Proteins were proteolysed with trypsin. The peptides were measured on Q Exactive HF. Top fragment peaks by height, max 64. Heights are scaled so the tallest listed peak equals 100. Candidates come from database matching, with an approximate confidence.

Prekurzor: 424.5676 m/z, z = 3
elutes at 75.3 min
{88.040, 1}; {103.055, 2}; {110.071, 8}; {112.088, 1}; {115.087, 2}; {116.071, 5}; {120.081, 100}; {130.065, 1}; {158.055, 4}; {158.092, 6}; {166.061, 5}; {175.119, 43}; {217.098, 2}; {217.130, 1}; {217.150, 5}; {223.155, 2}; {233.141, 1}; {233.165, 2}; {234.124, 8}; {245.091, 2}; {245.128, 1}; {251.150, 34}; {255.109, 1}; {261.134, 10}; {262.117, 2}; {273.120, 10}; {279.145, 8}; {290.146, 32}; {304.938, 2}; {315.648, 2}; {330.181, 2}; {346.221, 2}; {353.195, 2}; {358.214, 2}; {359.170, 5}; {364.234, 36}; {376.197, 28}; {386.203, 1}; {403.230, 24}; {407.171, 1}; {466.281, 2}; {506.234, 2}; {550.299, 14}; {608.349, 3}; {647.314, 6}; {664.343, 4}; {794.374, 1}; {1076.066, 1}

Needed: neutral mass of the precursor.
By the relation M = (m/z − 1.00728) × 3, M is 1270.681 Da.

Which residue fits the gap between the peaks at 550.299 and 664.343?
The gap equals 114.044 and corresponds to asparagine (N), which has a residue mass of 114.043.

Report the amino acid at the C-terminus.
Arginine, i.e. R.

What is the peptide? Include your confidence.
LHLPFNFLDR, probability 99%

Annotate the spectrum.
88.04 imm(D); 110.07 imm(H); 112.09 imm(R-NH3); 120.08 imm(F); 158.09 y1-NH3; 175.12 y1; 223.16 a2; 233.14 b2-H2O; 234.12 internal-FN-CO; 245.13 internal-PF; 251.15 b2; 262.12 internal-FN; 273.12 y2-NH3; 290.15 y2; 346.22 b3-H2O; 358.21 internal-LPF; 359.17 internal-PFN; 364.23 b3; 386.20 y3-NH3; 403.23 y3; 550.30 y4; 608.35 b5; 647.31 y5-NH3; 664.34 y5; 794.37 y6-NH3